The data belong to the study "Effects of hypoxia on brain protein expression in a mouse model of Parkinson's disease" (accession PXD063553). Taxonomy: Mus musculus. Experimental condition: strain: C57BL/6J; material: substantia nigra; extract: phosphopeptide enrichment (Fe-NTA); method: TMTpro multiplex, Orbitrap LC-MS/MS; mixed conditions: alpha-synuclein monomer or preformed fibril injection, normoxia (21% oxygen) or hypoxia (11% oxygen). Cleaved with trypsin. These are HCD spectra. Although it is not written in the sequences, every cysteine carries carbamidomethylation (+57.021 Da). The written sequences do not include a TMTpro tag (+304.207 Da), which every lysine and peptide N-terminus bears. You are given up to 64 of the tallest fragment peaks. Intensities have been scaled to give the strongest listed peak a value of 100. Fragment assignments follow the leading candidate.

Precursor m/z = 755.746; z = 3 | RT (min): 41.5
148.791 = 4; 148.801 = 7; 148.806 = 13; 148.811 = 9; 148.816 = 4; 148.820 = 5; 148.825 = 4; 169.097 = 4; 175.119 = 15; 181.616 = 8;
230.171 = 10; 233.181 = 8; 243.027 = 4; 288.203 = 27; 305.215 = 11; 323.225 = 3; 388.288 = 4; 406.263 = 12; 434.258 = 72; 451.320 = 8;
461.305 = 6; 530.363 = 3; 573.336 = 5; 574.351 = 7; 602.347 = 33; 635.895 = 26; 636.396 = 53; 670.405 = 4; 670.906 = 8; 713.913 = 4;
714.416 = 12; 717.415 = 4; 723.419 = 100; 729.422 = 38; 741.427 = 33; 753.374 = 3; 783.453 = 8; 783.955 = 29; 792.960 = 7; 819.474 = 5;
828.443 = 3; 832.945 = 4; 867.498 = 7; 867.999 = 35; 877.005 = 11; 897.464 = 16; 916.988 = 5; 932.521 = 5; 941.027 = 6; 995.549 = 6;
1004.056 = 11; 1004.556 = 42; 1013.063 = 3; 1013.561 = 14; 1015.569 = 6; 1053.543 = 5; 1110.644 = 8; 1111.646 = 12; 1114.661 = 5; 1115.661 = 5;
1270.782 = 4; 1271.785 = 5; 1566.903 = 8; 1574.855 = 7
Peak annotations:
175.119: y1 +R
288.203: y2 +I
573.336: y5 +GVE
741.427: y7 +PA
1270.782: y9 +PK
635.895: y9++
434.258: b1 +E
602.347: b3 +PA
828.443: b5 +PE
723.419: y7-H2O
670.405: y10-H3PO4++
783.453: y12-H3PO4++
867.498: y14-H3PO4++
897.464: b6-H3PO4
713.913: b8-H3PO4++
406.263: a1
574.351: a3
169.097: internal-PA
530.363: internal-PK
305.215: whole tag
1271.785: y9 isotope
Potential peptides: {"EPAPES[Phospho]PKPAGVEIR": "99%"}
Chemical formula: C85[13C]14H164N21[15N]4O32P
Intensity explained: 47%
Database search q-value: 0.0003